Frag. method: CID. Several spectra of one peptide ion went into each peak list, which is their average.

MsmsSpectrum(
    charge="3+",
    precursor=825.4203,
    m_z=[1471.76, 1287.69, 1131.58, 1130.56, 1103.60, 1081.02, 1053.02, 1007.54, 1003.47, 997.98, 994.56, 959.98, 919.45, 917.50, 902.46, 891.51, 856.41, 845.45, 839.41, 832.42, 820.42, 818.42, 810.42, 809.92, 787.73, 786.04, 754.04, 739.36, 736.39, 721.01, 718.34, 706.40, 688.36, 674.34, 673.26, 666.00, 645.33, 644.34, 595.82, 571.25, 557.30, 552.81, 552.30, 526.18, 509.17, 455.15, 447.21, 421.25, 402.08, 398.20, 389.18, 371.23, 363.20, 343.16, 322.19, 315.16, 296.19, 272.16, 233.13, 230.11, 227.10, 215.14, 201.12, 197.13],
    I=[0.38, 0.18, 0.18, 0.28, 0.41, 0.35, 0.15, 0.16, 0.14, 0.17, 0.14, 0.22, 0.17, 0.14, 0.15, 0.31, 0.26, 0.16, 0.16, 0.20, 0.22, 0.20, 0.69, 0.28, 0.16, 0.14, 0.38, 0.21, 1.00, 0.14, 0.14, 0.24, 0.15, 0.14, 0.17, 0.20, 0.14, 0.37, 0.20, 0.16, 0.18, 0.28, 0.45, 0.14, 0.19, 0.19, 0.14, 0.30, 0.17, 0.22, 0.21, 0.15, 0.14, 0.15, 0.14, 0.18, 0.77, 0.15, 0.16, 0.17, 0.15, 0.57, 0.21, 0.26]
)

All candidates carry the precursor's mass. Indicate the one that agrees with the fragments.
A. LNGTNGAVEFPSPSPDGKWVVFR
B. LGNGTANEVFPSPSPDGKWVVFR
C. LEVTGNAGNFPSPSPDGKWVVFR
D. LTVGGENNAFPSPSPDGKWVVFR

Select D (LTVGGENNAFPSPSPDGKWVVFR). Matching the b and y ions to the spectrum gives 14 for A, 14 for B, 14 for C and 21 for D.

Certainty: confident, 99%
Ions assigned: b2-H2O (197.13); TV internal (201.12); b2 (215.14); b3-H2O (296.19); TVGG internal (315.16); y2 (322.19); VGGE internal (343.16); b4 (371.23); PDGK internal (398.20); y3 (421.25); y9++ (552.30); y9++ isotope (552.81); b6 (557.30); y10++ (595.82); y11++ (644.34); y5 (706.40); y20+++ (721.01); y13++ (736.39); y21+++ (754.04); y22+++ (787.73); y14++ (809.92); y15++ (845.45); b9 (856.41); y7 (891.51); y16++ (902.46); b10 (1003.47); y20++ (1081.02); y9 (1103.60); y21++ (1130.56); y11 (1287.69); y13 (1471.76)